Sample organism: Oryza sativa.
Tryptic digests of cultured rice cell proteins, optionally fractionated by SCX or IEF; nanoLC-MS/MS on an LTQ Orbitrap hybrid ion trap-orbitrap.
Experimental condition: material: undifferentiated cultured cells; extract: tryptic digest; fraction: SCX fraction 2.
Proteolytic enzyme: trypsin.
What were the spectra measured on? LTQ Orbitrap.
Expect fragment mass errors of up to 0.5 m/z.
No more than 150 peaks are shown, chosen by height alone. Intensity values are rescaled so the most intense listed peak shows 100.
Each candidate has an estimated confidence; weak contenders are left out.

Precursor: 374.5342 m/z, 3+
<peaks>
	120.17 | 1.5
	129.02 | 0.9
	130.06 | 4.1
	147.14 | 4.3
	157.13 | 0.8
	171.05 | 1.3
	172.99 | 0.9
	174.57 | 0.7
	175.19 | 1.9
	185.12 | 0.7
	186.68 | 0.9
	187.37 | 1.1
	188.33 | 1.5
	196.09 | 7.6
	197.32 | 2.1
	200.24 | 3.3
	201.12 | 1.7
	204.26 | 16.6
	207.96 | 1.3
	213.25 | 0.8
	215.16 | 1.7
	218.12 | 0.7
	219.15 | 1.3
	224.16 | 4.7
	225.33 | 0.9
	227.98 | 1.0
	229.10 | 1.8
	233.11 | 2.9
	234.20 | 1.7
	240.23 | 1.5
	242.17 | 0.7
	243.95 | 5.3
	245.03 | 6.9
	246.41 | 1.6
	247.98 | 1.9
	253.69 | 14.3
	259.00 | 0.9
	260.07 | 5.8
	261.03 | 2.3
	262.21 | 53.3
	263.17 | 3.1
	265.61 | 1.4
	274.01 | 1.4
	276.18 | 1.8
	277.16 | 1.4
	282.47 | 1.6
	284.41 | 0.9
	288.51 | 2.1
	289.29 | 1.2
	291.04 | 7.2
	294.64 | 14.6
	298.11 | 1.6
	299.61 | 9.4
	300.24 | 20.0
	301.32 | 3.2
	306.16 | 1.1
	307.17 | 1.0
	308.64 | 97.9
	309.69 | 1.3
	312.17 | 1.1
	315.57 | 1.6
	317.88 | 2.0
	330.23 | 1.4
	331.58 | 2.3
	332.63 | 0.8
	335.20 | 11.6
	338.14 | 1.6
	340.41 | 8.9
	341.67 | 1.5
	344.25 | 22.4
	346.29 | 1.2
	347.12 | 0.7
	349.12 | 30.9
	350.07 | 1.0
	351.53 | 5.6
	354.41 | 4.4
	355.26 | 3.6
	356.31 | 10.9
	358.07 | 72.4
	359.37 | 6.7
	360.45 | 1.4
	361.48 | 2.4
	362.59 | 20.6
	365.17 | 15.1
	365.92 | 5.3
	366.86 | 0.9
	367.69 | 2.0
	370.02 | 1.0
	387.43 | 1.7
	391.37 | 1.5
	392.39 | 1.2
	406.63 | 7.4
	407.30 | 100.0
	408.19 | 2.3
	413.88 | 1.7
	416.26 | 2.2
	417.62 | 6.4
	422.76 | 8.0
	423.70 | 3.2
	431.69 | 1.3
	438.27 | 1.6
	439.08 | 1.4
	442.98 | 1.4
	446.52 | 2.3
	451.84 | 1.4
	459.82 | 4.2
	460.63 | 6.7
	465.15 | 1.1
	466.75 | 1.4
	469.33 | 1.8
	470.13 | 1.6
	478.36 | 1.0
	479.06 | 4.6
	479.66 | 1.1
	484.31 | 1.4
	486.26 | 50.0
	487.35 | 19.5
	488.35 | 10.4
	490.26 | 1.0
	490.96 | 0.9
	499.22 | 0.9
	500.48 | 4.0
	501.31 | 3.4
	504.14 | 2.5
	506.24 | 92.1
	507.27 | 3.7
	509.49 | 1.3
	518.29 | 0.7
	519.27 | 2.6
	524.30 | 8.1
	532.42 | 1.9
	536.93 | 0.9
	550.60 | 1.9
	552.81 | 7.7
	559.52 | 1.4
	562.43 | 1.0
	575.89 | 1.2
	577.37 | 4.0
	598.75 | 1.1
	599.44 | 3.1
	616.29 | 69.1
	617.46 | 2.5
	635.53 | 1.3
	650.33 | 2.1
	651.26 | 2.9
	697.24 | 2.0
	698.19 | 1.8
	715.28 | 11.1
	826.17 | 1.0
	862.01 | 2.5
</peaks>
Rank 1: KENDEVFIK, highly likely, 95%
Modifications: none; Formula: C50H80N12O17; Theoretical neutral mass: 1120.5764 Da; Mass error: +3.9 ppm; Explained intensity: 52%; Residues the ladder does not order: K1-E5, F7-I8
Fragment annotation: 147.14 [y1]; 204.26 [y3 2+]; 253.69 [y4 2+]; 299.61 [b5-H2O 2+]; 308.64 [b5 2+]; 344.25 [a3]; 349.12 [b6-H2O 2+]; 358.07 [b6 2+]; 407.30 [y3]; 408.19 [y3 iso1]; 422.76 [b7-H2O 2+]; 506.24 [y4]; 507.27 [y4 iso1]; 616.29 [b5]; 617.46 [b5 iso1]; 715.28 [b6]